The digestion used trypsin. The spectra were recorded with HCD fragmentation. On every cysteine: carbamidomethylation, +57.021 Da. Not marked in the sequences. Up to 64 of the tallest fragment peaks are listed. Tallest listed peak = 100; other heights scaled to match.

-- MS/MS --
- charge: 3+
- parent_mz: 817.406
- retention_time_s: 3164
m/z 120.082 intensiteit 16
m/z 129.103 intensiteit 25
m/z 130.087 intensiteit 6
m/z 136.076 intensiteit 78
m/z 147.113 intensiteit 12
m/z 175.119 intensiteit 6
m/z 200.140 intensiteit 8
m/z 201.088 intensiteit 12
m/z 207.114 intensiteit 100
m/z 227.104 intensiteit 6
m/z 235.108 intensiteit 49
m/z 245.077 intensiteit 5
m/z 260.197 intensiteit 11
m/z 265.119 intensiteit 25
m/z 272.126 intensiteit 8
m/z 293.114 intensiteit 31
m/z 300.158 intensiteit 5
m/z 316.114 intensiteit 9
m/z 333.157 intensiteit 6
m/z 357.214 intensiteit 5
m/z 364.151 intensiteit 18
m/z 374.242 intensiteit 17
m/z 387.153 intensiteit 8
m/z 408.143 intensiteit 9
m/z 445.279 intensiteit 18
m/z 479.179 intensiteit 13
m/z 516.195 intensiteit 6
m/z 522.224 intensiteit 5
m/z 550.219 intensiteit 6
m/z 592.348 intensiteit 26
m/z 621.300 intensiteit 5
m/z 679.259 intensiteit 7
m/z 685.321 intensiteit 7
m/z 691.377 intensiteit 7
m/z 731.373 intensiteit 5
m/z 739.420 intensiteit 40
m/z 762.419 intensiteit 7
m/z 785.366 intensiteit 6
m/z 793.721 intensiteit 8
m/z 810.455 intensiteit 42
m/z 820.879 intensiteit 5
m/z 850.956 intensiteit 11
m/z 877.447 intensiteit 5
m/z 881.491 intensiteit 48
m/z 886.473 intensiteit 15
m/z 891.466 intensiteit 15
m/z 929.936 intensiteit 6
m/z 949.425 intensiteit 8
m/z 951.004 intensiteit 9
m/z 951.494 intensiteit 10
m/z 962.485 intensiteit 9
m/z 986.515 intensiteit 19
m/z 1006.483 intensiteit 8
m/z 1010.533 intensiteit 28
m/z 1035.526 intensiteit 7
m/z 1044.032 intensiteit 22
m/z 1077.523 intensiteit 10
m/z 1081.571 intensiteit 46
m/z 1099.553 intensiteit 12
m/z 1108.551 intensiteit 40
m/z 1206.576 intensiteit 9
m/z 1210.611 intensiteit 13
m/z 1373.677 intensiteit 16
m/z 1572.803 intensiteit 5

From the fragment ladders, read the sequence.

In neutral form, the 3+ precursor at m/z 817.406 has a mass of 2449.196 Da.

y series, reading in from the C-terminus, initial value water plus a proton (19.018):
y1 147.113: +128.095 = K
y2 260.197: +113.084 = L/I
y3 374.242: +114.045 = N
y4 445.279: +71.037 = A
y5 592.348: +147.069 = F
y6 739.420: +147.072 = F
y7 810.455: +71.035 = A
y8 881.491: +71.036 = A
y9 1010.533: +129.042 = E
y10 1081.571: +71.038 = A
y11 1210.611: +129.040 = E
y12 1373.677: +163.066 = Y
y14 1572.803: +199.126 = a gap that could be A + K
Taking the last y ion from MH+ leaves 877.40 = a gap of unknown composition

b ions, from the N-terminus, starting at a proton (1.007):
b2 235.108: +234.101 = a gap that could be A + Y, or F + S, or H + P
b3 364.151: +129.043 = E
b4 479.179: +115.028 = D
b5 550.219: +71.040 = A
b6 679.259: +129.040 = E
b 949.425: +270.166 = a gap of unknown composition
b 1077.523: +128.098 = K

Across the two ladders, b 679.259 to the complement of y 1572.803: 199.15 = a gap that could be A + K
Across the two ladders, b 949.425 to the complement of y 1572.803: 71.02 = A

That gives [gap 234.101]EDAE[gap 199.15]AKYEAEAAFFANLK; these steps do not settle the rest. Any L could be I.

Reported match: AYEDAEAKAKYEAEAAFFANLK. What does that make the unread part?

- AY: calculated 234.100, observed 234.101
- AK: calculated 199.132, observed 199.15
Its calculated mass is 2449.180 Da, and the precursor gives 2449.196.

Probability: 99%
Fragment assignments:
- y1, 147.113
- y2, 260.197
- y3, 374.242
- y4, 445.279
- y5, 592.348
- y6, 739.420
- y7, 810.455
- y8, 881.491
- y9, 1010.533
- y10, 1081.571
- y11, 1210.611
- y12, 1373.677
- y14, 1572.803
- y15²⁺, 850.956
- y16²⁺, 886.473
- y17²⁺, 951.004
- y18²⁺, 986.515
- y19²⁺, 1044.032
- y20²⁺, 1108.551
- y21³⁺, 793.721
- b2, 235.108
- b3, 364.151
- b4, 479.179
- b5, 550.219
- b6, 679.259
- b9, 949.425
- b10, 1077.523
- b12²⁺, 685.321
- b14²⁺, 785.366
- b15²⁺, 820.879
- b17²⁺, 929.936
- y1-H2O, 129.103
- y1-NH3, 130.087
- y3-NH3, 357.214
- y19-NH3²⁺, 1035.526
- y20-H2O²⁺, 1099.553
- a2, 207.114
- a5, 522.224
- AK internal, 200.140
- AE internal, 201.088
- ED internal, 245.077
- YE-CO internal, 265.119
- AEA internal, 272.126
- YE internal, 293.114
- EDA internal, 316.114
- FAN internal, 333.157
- DAEA internal, 387.153
- YED internal, 408.143
- F immonium, 120.082
- Y immonium, 136.076